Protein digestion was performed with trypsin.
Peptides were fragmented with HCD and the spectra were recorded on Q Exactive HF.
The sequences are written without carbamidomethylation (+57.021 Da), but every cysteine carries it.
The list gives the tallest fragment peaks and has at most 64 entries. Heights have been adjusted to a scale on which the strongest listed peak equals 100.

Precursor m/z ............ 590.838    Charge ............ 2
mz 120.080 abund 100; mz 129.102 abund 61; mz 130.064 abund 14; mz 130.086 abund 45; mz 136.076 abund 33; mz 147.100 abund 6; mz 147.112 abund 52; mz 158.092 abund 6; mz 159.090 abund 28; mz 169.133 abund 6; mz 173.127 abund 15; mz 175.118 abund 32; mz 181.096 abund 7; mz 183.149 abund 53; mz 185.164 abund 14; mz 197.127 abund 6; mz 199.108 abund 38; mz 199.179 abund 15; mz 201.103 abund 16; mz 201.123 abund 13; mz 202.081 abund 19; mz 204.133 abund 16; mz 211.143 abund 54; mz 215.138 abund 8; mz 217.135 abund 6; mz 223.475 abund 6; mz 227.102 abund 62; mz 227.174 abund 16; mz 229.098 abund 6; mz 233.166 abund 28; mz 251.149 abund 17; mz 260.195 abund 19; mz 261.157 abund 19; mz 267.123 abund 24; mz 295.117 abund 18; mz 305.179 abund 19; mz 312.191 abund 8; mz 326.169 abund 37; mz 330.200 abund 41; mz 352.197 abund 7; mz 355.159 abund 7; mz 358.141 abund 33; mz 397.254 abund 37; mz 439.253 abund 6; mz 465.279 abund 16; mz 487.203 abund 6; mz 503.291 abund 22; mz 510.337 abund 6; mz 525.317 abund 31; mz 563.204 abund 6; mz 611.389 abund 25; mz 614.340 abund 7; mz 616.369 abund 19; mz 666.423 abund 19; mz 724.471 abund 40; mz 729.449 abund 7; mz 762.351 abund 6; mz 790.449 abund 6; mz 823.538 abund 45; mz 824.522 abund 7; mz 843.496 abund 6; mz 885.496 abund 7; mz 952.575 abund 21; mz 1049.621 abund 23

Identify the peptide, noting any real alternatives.
- MPEVITIHLK (99%)

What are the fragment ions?
y1-H2O	129.102
y1-NH3	130.086
y1	147.112
a2	201.103
b2	229.098
y2	260.195
internal PEV	326.169
internal TIH	352.197
b3	358.141
y3	397.254
internal PEVI	439.253
internal ITIH	465.279
y4	510.337
y9²⁺	525.317
y5	611.389
y6	724.471
y7	823.538
y8	952.575
y9	1049.621